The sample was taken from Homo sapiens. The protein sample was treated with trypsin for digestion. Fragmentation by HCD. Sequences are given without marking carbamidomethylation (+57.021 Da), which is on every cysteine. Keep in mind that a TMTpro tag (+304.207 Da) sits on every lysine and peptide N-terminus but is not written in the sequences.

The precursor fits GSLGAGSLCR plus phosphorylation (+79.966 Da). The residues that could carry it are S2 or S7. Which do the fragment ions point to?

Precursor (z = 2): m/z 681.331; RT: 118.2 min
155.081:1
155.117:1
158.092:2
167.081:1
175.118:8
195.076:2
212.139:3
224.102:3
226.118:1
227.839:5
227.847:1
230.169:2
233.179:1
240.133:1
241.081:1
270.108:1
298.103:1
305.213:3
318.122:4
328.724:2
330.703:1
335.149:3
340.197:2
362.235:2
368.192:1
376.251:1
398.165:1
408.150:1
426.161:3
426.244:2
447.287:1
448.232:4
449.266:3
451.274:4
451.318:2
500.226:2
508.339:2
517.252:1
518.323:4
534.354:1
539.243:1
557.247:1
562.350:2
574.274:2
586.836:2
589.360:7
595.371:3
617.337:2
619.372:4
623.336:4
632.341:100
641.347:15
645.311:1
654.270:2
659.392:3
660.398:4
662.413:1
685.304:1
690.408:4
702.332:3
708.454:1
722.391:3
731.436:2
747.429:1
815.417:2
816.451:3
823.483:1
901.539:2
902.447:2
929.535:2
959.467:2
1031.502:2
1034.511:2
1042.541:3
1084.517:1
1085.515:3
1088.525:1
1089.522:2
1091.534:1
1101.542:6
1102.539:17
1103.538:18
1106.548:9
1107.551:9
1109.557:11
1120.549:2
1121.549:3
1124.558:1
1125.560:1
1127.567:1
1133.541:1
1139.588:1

The peptide is GSLGAGS(+79.97)LCR, with the modification on S7. The assignment to S7 agrees with b2 at 449.266, b4 at 619.372 and b5 at 690.408, while the assignment to S2 does not.

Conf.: 99%
Annotation: parent-98^2+ = 632.341 | y1 = 175.118 | b5 = 690.408 | y2-17 = 318.122 | b4 = 619.372 | y3 = 448.232 | b2 = 449.266 | y7-98 = 702.332 | y2 = 335.149 | b7-98 = 816.451 | whole tag = 305.213 | y1-17 = 158.092 | b3 = 562.350 | b8-98 = 929.535 | y8-98 = 815.417 | y9-98 = 902.447 | y5-98 = 574.274 | b1 = 362.235 | y6-98 = 645.311 | b6 = 747.429 | a3 = 534.354 | a5 = 662.413 | y4-98 = 517.252